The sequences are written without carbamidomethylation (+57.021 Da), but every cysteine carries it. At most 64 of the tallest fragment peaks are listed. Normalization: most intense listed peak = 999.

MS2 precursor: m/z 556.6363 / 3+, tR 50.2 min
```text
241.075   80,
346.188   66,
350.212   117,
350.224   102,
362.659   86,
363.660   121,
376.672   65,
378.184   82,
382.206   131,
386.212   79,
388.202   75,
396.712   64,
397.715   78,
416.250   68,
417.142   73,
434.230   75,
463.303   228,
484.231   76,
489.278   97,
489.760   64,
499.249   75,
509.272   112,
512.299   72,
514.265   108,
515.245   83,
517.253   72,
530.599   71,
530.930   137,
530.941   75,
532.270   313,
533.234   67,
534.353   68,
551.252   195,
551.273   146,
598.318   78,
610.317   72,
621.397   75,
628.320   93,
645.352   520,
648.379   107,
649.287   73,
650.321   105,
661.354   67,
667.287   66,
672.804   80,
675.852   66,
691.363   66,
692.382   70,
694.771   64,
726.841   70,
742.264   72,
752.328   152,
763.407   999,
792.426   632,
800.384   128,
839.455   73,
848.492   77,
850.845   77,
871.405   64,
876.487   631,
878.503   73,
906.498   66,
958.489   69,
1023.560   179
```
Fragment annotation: {"y4": 532.270, "y5 +L": 645.352, "y6 +F": 792.426, "y6 2+": 396.712, "b3 +IVH": 350.224, "b4 +I": 463.303, "b6 +AN": 648.379, "b7 +D": 763.407, "b7 2+": 382.206, "b8 +L": 876.487, "b9 +F": 1023.560, "y4-H2O": 514.265, "y4-NH3": 515.245, "y5-NH3": 628.320, "y6-NH3 2+": 388.202, "a8": 848.492, "LQEQ internal": 499.249}
First choice: IVHIANDLFLQEQK
ID confidence: 99%
Modifications: none; Calculated monoisotopic mass: 1666.9043 Da; Error: -10.3 ppm; Intensity explained: 53%; Protein's organism: Homo sapiens

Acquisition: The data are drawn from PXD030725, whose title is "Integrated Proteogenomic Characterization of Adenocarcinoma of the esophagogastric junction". Sample organism: Homo sapiens. Sample conditions: material: esophagogastric junction tissue. Peptides were generated by digestion with trypsin. Spectra from autoflex.